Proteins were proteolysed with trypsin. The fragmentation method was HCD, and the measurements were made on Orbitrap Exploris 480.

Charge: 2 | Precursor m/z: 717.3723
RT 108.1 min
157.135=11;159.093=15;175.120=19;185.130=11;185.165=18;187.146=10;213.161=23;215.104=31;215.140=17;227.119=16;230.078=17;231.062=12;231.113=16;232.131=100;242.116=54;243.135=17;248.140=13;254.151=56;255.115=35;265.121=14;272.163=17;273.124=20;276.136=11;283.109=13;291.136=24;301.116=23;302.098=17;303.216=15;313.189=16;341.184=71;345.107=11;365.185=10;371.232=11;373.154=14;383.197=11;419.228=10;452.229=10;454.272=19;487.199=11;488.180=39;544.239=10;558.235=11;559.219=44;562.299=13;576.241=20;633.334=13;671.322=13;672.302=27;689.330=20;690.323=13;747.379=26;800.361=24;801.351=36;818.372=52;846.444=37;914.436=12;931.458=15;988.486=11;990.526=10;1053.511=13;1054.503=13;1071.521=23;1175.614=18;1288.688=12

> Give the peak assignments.
y2 232.131 | b2 276.136 | b5 576.241 | b6 689.330 | b7 818.372 | b8 931.458 | b9 988.486 | y2-NH3 215.104 | b3-NH3 373.154 | b4-H2O 487.199 | b4-NH3 488.180 | b5-H2O 558.235 | b5-NH3 559.219 | b6-H2O 671.322 | b6-NH3 672.302 | b7-H2O 800.361 | b7-NH3 801.351 | b8-NH3 914.436 | b10-H2O 1071.521 | a2 248.140 | int. LGT-H2O 254.151 | int. LGT 272.163 | int. NDA 301.116 | int. GTIV 371.232

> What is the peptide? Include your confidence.
QFNDALELGTIVN (confidence 99%)

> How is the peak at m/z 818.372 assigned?
For m/z 818.372, the assignment is b7: the first 7 residues (QFNDALE), charge 1+.